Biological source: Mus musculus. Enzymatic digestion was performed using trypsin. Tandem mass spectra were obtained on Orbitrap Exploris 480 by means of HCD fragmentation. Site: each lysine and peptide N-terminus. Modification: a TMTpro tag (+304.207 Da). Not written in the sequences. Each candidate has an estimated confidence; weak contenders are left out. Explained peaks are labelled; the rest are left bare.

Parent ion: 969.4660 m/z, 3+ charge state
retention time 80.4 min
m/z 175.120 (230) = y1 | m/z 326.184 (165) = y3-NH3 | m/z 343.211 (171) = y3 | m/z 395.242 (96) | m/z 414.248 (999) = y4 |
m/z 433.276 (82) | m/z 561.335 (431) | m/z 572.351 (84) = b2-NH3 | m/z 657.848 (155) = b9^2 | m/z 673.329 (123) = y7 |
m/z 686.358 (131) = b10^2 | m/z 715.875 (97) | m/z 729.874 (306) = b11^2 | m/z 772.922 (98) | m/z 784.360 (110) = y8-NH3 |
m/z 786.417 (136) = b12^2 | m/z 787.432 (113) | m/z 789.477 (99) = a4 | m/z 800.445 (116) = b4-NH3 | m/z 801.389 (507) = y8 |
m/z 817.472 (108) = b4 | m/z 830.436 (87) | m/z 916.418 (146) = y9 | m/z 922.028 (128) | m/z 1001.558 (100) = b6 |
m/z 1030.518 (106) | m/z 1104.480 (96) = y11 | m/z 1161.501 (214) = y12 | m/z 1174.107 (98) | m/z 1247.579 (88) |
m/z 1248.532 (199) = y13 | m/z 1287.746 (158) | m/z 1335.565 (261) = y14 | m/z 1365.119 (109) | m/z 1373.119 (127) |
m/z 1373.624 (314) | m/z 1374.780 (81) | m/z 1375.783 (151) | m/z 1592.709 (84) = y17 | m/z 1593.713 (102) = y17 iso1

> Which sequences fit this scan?
RQPMPSPSEGSLSSGGMDQGSDAPAR
How sure: almost certain
Likely interfering peptide: AGQPEAGDGTTEISPTGAAGPEKR (3+, m/z 969.18): 433.276 = b2 | 561.335 = b3 | 787.432 = b5 | 1030.518 = b8 | 1287.746 = y10 | 1374.780 = y11